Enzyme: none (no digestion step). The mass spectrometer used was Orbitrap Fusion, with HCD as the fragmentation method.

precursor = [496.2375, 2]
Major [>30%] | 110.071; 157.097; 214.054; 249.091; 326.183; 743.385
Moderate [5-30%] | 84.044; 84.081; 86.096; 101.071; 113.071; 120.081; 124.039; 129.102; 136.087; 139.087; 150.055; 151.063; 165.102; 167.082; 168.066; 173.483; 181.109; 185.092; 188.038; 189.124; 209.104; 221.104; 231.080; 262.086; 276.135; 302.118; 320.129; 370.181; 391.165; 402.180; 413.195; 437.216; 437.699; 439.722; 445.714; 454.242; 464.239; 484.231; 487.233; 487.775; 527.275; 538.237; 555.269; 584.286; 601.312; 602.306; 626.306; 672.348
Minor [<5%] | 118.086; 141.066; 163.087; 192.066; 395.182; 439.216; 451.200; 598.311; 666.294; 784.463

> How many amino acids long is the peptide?
It has 9 residues.

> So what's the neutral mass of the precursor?
In daltons, 990.460, from (m/z − 1.00728) × 2.

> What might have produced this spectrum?
TM(+15.99)AAFQHAV
Probability: 99%
Other possibilities: none

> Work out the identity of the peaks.
84.044: Imm-Q-NH3 | 101.071: Imm-Q | 110.071: Imm-H | 118.086: y1 | 120.081: Imm-F | 181.109: HA-CO internal | 185.092: b2-CH4SO | 189.124: y2 | 209.104: HA internal | 231.080: b2-H2O | 249.091: b2 | 276.135: FQ internal | 302.118: b3-H2O | 320.129: b3 | 326.183: y3 | 391.165: b4 | 402.180: b7++ | 413.195: FQH internal | 437.216: y4-NH3 | 437.699: b8++ | 445.714: y8++ | 454.242: y4 | 464.239: precursor-CH4SO++ | 484.231: AFQH internal | 487.233: precursor-H2O++ | 538.237: b5 | 584.286: y5-NH3 | 601.312: y5 | 666.294: b6 | 672.348: y6 | 743.385: y7

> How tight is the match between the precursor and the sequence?
Error +1.2 ppm vs. calculated m/z 496.2369.

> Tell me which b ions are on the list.
b2, b3, b4, b5, b6, b7 and b8.

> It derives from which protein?
Lysophospholipase D GDPD1 (GDPD1, Q8N9F7), residues 56 to 64.

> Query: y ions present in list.
y1, y2, y3, y4, y5, y6, y7 and y8.